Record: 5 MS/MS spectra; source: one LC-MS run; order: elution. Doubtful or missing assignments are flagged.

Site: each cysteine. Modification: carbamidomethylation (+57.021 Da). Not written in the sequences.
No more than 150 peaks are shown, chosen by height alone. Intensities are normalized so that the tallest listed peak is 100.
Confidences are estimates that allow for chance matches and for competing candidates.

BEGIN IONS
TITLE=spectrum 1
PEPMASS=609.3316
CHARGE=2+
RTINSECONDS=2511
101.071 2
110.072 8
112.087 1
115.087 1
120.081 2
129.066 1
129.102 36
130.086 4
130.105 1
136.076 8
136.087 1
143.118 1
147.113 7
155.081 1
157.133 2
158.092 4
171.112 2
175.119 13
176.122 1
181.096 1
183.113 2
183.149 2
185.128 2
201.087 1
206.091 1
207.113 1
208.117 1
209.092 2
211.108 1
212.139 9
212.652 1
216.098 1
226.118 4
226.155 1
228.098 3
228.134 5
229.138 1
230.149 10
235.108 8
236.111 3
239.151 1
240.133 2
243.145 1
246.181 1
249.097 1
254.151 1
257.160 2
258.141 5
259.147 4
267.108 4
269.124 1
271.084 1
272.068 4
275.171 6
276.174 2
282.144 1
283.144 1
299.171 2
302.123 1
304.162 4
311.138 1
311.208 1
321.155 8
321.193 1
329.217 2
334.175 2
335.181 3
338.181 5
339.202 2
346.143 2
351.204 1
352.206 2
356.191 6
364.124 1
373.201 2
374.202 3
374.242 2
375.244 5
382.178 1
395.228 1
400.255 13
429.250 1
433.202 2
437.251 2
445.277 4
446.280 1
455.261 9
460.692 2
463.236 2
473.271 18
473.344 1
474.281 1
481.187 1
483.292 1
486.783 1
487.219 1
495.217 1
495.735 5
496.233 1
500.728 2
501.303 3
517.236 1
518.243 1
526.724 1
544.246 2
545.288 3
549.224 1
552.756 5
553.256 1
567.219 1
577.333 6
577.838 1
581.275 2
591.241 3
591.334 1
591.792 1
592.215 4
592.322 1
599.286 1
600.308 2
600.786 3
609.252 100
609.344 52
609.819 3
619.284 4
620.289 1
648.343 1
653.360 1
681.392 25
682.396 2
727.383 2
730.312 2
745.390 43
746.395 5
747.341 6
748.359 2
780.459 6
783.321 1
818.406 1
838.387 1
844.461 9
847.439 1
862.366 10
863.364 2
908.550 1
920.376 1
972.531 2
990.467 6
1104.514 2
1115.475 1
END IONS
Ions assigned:
y1 +K 147.113
y2 +V 246.181
y4 +PG 400.255
y5 +T 501.303
y6 +M[Oxidation] 648.343
y7 +P 745.390
y7^2 373.201
y8 +V 844.461
y9^2 +K 486.783
b4 374.202
b5 +V 473.271
b8 +PM[Oxidation]T 818.406
y1-H2O 129.102
y1-NH3 130.086
y5-H2O 483.292
y7-CH4SO 681.392
y7-H2O 727.383
y8-CH4SO 780.459
y9-CH4SO 908.550
b3-H2O 228.098
b4-H2O 356.191
b5-H2O 455.261
b7-CH4SO 653.360
a5 445.277
precursor-CH4SO^2 577.333
int(PGV) 254.151
int(TKV-H2O) 311.208
int(TKV) 329.217
int(PM[Oxidation]T) 346.143
int(PM[Oxidation]TPGV) 599.286
y1-H2O M+1 130.105
a5 M+1 446.280
precursor-CH4SO^2 M+1 577.838
y7-CH4SO M+1 682.396
y7 M+1 746.395
Ranked matches:
* GSTKVPM[Oxidation]TPGVK [likely]

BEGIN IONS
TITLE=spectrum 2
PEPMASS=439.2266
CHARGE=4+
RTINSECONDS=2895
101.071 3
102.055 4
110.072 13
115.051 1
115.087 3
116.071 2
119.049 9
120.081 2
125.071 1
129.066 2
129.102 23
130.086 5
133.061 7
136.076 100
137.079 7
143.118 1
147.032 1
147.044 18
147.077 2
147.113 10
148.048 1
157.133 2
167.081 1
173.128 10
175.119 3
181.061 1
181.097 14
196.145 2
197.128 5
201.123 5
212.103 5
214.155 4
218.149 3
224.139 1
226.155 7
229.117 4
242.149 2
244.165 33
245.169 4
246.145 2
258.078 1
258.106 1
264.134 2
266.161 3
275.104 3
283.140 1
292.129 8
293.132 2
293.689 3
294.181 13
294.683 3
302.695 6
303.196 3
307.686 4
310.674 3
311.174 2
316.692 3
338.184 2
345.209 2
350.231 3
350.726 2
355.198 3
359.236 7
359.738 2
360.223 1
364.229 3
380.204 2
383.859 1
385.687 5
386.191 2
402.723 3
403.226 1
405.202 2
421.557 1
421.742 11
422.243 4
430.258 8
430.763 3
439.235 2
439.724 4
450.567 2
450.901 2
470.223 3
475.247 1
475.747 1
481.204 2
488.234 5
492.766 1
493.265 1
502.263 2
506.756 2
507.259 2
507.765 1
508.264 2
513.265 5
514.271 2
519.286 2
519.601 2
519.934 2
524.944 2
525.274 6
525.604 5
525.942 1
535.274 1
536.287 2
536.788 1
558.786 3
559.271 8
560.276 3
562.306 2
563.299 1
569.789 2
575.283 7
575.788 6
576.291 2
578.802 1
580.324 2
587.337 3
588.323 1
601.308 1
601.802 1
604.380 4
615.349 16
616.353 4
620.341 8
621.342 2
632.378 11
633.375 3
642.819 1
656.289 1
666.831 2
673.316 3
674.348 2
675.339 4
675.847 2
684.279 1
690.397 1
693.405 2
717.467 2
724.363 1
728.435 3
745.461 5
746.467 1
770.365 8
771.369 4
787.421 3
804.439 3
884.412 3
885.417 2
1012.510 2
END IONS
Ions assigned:
y1 +K 147.113
y2 +P 244.165
y4 +S[Formyl]E 488.234
y5 +A 559.271
y6 +N 673.316
y7 +P 770.365
y7^2 385.687
y8 +N 884.412
y9 +K 1012.510
y9^2 506.756
y10^2 +H 575.283
y10^3 383.859
y11^3 +I 421.557
y12^2 +S 675.339
y12^3 450.567
b2 +YQ 292.129
b8^2 492.766
y1-H2O 129.102
y1-NH3 130.086
y2-H2O 226.155
y3-H2O 355.198
y4-H2O 470.223
y6-NH3 656.289
y12-NH3^2 666.831
b2-NH3 275.104
a2 264.134
int(LS-CO) 173.128
int(LS) 201.123
int(NP) 212.103
int(QL-CO) 214.155
int(QL) 242.149
int(HK) 266.161
int(PNA) 283.140
int(SIH) 338.184
int(HKN) 380.204
immonium Q 101.071
immonium E 102.055
immonium H 110.072
immonium Y 136.076
immonium Y M+1 137.079
y2 M+1 245.169
b2 M+1 293.132
y7^2 M+1 386.191
y12^3 M+1 450.901
b8^2 M+1 493.265
y9^2 M+1 507.259
y9^2 M+2 507.765
y5 M+1 560.276
y10^2 M+1 575.788
y10^2 M+2 576.291
y7 M+1 771.369
y8 M+1 885.417
Ranked matches:
* YQLSIHKNPNAS[Formyl]EPK [very likely]
Modifications: formylation on S12
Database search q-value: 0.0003
Protein: Sodium/potassium-transporting ATPase subunit alpha-1 (Atp1a1, Q8VDN2)
Position in protein: 488-502
Order not fixed by the main ion series: Y1-Q2, S12-E13

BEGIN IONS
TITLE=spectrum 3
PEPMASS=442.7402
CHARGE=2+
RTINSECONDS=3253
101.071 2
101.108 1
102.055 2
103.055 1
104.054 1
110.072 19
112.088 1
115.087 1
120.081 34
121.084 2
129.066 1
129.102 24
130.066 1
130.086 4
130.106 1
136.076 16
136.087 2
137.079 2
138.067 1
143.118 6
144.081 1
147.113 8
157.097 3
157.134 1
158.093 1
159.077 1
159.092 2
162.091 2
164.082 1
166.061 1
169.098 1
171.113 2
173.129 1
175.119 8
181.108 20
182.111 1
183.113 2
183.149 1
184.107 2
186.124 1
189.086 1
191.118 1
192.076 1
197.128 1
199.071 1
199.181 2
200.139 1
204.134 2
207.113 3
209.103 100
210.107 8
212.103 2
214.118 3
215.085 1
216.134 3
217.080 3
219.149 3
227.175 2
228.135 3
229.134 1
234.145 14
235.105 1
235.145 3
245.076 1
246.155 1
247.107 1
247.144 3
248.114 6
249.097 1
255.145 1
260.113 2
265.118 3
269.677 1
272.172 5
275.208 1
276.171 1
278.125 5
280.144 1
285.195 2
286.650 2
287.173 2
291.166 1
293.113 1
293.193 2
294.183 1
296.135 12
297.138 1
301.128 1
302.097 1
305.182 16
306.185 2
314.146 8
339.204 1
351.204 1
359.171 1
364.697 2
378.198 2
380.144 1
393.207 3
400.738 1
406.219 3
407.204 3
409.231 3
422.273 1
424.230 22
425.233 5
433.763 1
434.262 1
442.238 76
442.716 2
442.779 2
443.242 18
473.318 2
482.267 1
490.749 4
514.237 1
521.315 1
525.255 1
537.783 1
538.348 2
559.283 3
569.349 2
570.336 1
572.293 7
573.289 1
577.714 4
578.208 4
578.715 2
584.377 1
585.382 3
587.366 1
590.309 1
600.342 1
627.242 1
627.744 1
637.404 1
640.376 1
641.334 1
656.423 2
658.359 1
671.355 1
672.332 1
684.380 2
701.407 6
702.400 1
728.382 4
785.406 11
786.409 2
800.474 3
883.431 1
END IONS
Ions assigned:
y1 +R 175.119
y2 +P 272.172
y3 +H 409.231
y4 +Y 572.293
y4^2 286.650
y5 +V 671.355
y6 +G 728.382
y6^2 364.697
y7 +G 785.406
y7^2 393.207
b2 +VG 157.097
b3 +G 214.118
y1-NH3 158.093
y2-NH3 255.145
a2 129.102
a3 186.124
immonium H 110.072
immonium R-NH3 112.088
immonium Y 136.076
a2 M+1 130.106
immonium Y M+1 137.079
y7 M+1 786.409
Ranked matches:
* VGGVYHPR [very likely]
Modifications: none
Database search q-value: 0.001
Protein: Glutathione S-transferase 3, mitochondrial (Mgst3, Q9CPU4)
Position in protein: 77-84
Order not fixed by the main ion series: none

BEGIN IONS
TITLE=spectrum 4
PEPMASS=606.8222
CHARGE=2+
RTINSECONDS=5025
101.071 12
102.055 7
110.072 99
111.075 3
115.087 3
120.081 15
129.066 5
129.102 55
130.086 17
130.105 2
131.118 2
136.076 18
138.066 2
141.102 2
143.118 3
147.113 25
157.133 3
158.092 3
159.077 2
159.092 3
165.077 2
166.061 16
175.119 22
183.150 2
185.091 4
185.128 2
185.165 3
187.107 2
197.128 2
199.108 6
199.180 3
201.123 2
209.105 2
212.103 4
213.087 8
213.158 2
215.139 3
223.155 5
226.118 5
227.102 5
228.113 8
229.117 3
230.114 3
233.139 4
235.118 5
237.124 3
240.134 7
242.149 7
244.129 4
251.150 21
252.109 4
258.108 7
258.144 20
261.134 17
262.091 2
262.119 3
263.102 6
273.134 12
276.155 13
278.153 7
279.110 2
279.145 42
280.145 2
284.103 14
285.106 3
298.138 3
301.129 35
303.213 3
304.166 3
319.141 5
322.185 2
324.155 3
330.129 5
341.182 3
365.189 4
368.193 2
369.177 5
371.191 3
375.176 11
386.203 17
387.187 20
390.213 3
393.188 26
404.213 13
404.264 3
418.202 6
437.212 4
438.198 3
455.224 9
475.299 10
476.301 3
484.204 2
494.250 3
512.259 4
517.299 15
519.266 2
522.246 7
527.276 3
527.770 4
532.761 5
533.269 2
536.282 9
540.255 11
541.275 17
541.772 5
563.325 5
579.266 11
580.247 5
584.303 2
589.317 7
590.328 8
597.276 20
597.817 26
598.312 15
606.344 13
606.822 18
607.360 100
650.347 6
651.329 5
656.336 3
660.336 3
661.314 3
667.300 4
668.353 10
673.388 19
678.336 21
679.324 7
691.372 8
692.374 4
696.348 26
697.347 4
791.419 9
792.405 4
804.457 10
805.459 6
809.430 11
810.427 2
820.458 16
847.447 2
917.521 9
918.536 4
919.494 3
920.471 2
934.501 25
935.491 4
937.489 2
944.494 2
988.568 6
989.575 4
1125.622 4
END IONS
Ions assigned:
y1 +K 147.113
y2 +E 276.155
y3 +Q 404.213
y4 +I 517.299
y6 +GV 673.388
y7 +F 820.458
y8 +N 934.501
y9^2 +H 536.282
b2 +[Formyl]-IH 279.145
b3 +N 393.188
b4 +F 540.255
b5 +G 597.276
b6 +V 696.348
b7 +I 809.430
b8 +Q 937.489
y1-H2O 129.102
y1-NH3 130.086
y2-H2O 258.144
y3-H2O 386.203
y3-NH3 387.187
y9-H2O^2 527.276
y9-NH3^2 527.770
b2-H2O 261.134
b3-H2O 375.176
b4-H2O 522.246
b5-H2O 579.266
b5-NH3 580.247
b6-H2O 678.336
b6-NH3 679.324
b7-H2O 791.419
b7-NH3 792.405
a2 251.150
a3 365.189
a4 512.259
a6 668.353
precursor-H2O^2 597.817
precursor^2 606.822
int(VI-CO) 185.165
int(VI) 213.158
int(QE-CO) 230.114
int(IQ) 242.149
int(HN) 252.109
int(QE) 258.108
int(NF) 262.119
int(FGV) 304.166
int(NFG) 319.141
int(IQE) 371.191
immonium Q 101.071
immonium E 102.055
immonium H 110.072
immonium F 120.081
immonium H M+1 111.075
y1-H2O M+1 130.105
b2 M+1 280.145
b6 M+1 697.347
b7 M+1 810.427
Ranked matches:
* [Formyl]-IHNFGVIQEK [very likely]
Modifications: formylation on the N-terminus
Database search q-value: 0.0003
Protein: Very long-chain specific acyl-CoA dehydrogenase, mitochondrial (Acadvl, P50544)
Position in protein: 374-383
Order not fixed by the main ion series: none

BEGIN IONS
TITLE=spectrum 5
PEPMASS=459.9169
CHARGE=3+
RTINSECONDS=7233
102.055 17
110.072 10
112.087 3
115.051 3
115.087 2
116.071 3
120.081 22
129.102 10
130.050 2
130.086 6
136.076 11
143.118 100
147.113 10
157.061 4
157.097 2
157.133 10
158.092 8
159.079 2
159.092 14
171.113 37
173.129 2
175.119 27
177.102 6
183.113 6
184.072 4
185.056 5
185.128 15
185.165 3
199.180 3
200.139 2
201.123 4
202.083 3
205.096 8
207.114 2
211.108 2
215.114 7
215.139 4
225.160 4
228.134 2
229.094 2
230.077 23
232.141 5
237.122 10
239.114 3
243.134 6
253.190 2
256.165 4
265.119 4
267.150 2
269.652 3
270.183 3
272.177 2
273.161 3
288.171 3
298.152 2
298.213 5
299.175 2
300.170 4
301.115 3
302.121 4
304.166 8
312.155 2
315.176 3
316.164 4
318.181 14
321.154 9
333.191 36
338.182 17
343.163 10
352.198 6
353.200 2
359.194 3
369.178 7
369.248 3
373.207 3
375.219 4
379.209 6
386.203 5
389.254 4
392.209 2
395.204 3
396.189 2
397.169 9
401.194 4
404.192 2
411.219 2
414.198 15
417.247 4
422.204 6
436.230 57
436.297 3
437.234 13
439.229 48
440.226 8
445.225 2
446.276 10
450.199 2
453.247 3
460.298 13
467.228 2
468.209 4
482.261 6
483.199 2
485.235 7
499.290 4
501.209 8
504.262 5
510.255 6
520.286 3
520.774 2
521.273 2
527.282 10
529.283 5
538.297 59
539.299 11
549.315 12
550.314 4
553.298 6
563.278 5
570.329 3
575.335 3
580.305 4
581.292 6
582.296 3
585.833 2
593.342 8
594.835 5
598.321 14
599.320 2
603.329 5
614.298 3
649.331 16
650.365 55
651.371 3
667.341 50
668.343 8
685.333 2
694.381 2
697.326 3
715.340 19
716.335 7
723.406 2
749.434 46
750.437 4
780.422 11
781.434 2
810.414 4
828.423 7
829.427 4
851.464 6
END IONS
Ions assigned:
y1 +R 175.119
y2 +Y 338.182
y3 +T 439.229
y4 +V 538.297
y4^2 269.652
y5 +E 667.341
y6 +L 780.422
y7 +A 851.464
b2 +NN[Deamidated] 230.077
b3 +I 343.163
b4 +A 414.198
b5 +L 527.282
b6 +A 598.321
y1-NH3 158.092
y2-NH3 321.154
y3-NH3 422.204
y4-H2O 520.286
y5-H2O 649.331
b4-H2O 396.189
b4-NH3 397.169
b5-NH3 510.255
b6-H2O 580.305
b6-NH3 581.292
b7-NH3 694.381
a2 202.083
a4 386.203
a5 499.290
a6 570.329
int(ALA) 256.165
int(IAL) 298.213
int(IALA) 369.248
immonium E 102.055
immonium R-NH3 112.087
immonium Y 136.076
y4 M+1 539.299
b6-NH3 M+1 582.296
b6 M+1 599.320
y5 M+1 668.343
Ranked matches:
* NN[Deamidated]IALALEVTYR [very likely]
* N[Deamidated]NIALALEVTYR [long shot]
Localization is not certain.
Modifications: deamidation on N2
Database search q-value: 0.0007
Protein: ATP synthase peripheral stalk subunit b, mitochondrial (Atp5pb, Q9CQQ7)
Position in protein: 172-183
Order not fixed by the main ion series: N1-N2

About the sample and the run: Source species: Mus musculus. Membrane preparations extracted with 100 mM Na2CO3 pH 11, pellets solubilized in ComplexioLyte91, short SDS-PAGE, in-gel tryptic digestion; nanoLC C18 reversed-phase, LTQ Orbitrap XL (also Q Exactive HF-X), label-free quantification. The protein sample was treated with trypsin for digestion.